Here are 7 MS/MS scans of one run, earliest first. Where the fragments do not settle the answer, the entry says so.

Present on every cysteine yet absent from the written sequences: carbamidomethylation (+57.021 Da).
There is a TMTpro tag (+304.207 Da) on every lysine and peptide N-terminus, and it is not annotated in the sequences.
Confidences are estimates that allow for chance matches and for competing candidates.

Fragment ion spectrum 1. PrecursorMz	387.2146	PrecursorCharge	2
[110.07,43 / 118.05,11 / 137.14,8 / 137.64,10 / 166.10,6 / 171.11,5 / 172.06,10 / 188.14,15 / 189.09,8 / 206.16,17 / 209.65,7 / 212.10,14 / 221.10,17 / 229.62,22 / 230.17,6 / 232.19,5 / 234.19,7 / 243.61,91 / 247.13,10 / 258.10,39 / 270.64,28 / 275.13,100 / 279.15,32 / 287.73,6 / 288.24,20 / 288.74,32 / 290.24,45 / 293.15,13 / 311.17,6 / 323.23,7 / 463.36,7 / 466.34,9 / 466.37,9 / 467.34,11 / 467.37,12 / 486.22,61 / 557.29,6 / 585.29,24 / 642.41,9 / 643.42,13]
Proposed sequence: unknown

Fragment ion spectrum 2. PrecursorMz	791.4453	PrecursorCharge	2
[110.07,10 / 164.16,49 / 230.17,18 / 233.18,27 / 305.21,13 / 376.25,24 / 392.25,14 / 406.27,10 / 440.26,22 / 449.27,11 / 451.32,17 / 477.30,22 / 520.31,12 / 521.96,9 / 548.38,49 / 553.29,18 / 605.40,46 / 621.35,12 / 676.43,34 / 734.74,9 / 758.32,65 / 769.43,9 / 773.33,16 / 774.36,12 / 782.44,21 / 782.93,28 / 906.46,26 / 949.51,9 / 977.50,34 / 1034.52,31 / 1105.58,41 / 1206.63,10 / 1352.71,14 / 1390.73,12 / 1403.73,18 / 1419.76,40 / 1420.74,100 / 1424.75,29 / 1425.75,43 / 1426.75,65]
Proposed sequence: no reliable match

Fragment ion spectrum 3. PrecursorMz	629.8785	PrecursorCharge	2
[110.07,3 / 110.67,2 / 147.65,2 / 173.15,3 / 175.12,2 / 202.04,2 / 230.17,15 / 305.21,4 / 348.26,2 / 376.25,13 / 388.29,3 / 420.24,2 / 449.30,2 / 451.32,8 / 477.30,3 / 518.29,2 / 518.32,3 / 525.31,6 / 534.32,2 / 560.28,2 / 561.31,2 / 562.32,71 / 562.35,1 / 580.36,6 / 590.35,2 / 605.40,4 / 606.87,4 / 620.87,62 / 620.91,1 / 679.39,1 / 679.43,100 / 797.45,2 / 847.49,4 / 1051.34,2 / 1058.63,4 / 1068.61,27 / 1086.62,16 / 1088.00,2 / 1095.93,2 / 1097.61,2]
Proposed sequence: not identified

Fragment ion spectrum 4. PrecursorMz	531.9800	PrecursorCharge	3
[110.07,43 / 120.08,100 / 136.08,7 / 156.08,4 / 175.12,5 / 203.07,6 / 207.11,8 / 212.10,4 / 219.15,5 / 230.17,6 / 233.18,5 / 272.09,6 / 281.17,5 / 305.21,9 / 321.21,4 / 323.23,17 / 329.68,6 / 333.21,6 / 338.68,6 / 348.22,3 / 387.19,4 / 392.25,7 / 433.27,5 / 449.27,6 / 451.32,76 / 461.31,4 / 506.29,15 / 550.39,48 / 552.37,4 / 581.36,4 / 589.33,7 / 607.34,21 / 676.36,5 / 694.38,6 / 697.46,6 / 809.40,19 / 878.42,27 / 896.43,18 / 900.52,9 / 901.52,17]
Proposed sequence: no confident match

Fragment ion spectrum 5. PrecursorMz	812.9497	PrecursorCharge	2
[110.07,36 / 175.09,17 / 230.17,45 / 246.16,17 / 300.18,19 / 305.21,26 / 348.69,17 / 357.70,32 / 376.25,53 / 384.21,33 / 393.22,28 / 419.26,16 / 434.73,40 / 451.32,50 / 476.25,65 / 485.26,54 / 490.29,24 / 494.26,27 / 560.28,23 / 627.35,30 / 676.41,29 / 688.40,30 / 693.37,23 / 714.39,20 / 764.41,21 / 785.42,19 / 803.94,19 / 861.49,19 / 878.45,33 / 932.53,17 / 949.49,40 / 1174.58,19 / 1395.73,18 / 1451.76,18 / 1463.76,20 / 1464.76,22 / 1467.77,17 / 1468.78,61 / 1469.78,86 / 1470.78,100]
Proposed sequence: unknown

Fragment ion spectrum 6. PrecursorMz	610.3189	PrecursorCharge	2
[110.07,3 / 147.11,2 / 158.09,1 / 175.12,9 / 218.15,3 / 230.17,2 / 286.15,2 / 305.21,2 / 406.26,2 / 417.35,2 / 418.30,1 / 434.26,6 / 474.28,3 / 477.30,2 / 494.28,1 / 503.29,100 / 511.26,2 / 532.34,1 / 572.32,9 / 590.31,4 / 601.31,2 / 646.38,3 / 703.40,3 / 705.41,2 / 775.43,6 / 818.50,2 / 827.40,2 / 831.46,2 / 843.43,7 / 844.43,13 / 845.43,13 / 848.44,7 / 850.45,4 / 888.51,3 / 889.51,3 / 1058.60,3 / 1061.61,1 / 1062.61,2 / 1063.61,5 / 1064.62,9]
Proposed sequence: unknown

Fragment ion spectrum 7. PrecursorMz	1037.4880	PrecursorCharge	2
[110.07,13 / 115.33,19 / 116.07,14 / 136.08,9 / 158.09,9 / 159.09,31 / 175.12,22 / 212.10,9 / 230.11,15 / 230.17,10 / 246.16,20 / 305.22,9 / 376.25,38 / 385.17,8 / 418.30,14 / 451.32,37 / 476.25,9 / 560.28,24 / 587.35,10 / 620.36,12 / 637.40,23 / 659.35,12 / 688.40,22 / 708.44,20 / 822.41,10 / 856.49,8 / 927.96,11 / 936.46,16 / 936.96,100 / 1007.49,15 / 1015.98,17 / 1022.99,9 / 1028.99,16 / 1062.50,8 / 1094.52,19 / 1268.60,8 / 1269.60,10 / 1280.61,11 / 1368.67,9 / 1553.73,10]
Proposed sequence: no reliable match

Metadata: The sample was obtained from Mus musculus. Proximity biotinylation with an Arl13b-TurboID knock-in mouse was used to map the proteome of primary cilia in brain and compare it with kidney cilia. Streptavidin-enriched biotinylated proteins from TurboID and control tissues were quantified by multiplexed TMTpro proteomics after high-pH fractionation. Sample details: extract: streptavidin-enriched biotinylated proteins; fraction: fraction 5. Protease: trypsin. Note that fragmentation was by HCD.